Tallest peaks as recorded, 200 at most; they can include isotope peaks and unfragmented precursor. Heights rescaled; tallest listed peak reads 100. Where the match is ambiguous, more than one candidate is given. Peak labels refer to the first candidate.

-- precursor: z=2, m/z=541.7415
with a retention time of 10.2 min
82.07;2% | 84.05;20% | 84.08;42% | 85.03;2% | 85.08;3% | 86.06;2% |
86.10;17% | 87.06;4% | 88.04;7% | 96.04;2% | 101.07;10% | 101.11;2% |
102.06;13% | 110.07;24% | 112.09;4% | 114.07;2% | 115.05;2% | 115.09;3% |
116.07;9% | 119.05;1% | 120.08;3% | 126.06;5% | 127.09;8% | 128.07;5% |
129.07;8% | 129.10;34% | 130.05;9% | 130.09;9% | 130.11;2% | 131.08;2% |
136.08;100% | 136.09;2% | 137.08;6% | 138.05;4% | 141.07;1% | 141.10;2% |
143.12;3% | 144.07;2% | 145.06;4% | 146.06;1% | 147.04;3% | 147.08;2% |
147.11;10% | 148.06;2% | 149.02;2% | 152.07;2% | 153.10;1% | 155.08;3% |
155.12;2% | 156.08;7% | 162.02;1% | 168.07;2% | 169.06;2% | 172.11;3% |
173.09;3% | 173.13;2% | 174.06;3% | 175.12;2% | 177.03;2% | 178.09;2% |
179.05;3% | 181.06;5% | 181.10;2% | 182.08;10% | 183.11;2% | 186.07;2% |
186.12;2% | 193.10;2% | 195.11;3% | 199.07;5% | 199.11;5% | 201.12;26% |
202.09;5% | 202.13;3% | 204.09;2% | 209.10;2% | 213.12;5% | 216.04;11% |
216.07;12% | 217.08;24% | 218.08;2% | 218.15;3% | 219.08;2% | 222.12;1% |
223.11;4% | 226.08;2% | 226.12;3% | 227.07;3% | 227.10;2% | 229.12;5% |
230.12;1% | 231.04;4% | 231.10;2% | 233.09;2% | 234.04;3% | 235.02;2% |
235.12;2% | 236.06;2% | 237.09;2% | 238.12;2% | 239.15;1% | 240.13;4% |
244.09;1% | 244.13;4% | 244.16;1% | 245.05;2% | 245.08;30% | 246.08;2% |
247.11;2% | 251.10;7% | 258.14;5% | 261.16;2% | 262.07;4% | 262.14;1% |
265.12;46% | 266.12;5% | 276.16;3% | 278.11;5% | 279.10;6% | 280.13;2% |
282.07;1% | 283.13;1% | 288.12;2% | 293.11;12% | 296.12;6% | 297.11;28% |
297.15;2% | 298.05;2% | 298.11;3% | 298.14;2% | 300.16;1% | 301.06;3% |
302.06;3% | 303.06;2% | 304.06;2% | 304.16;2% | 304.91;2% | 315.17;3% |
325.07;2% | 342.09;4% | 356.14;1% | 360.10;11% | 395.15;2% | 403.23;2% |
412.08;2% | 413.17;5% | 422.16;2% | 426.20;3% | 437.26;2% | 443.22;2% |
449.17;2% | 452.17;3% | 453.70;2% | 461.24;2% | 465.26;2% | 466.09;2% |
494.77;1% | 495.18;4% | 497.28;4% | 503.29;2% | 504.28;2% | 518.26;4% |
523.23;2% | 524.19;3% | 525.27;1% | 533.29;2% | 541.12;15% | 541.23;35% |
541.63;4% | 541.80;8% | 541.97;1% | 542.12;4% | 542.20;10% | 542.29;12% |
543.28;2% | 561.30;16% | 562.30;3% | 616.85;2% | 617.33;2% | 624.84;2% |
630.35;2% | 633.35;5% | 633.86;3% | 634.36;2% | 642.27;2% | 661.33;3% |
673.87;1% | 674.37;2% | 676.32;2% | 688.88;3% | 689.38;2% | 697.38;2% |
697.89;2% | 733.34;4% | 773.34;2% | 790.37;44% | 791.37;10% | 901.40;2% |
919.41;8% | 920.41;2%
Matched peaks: 148.06 y1, 304.16 y2, 403.23 y3, 504.28 y4, 561.30 y5, 676.32 y6, 733.34 y7, 790.37 y8, 919.41 y9, 293.11 b2, 130.05 y1-H2O, 773.34 y8-NH3, 901.40 y9-H2O, 265.12 a2, 226.08 EGG-H2O internal, 240.13 GTV-H2O internal, 244.09 EGG internal, 258.14 GTV internal, 84.05 immonium E-H2O, 88.04 immonium D, 102.06 immonium E, 112.09 immonium R-NH3, 136.08 immonium Y, 137.08 immonium Y isotope, 266.12 a2 isotope, 562.30 y5 isotope, 791.37 y8 isotope, 920.41 y9 isotope
Top hit: YEGGDGTVRE, 99%
Molecular formula: C44H67N13O19
Share of listed intensity explained: 30%
Cleavages seen: 9 of 9
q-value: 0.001
Organism: Hermetia illucens
Observed mass: 1081.468 Da
Order not fixed by the main ion series: none

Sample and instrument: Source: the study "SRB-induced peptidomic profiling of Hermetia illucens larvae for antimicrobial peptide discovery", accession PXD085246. In terms of species, the sample is from Hermetia illucens. The sample: material: whole larvae; time: fifth-instar larvae, 24 h after challenge; treatment: untreated control; extract: 8 M urea lysate, ultrafiltration filtrate (peptides). The peptides were analyzed without enzymatic digestion. Spectra were acquired by HCD fragmentation; the instrument was Q Exactive HF-X.